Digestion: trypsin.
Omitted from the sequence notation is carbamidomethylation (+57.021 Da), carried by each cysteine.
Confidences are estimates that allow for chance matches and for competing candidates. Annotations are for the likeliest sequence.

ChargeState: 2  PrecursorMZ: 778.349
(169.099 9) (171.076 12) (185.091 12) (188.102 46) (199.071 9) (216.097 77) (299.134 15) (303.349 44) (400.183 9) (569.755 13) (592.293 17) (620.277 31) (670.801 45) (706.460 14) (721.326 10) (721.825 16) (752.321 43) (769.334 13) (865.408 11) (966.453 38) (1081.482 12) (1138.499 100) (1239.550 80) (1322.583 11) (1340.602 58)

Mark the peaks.
mz,ion
188.102,a2
199.071,b2-NH3
216.097,b2
299.134,b3-H2O
400.183,b4-H2O
569.755,y10++
592.293,y5
620.277,y11++
670.801,y12++
721.326,y13++
721.825,y13++ isotope
752.321,y6
865.408,y7
966.453,y8
1081.482,y9
1138.499,y10
1239.550,y11
1322.583,y12-H2O
1340.602,y12

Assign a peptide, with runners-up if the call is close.
NTTTGDTLCSDKDK [firm]

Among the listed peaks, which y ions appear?
y5, y6, y7, y8, y9, y10, y11, y12 and y13.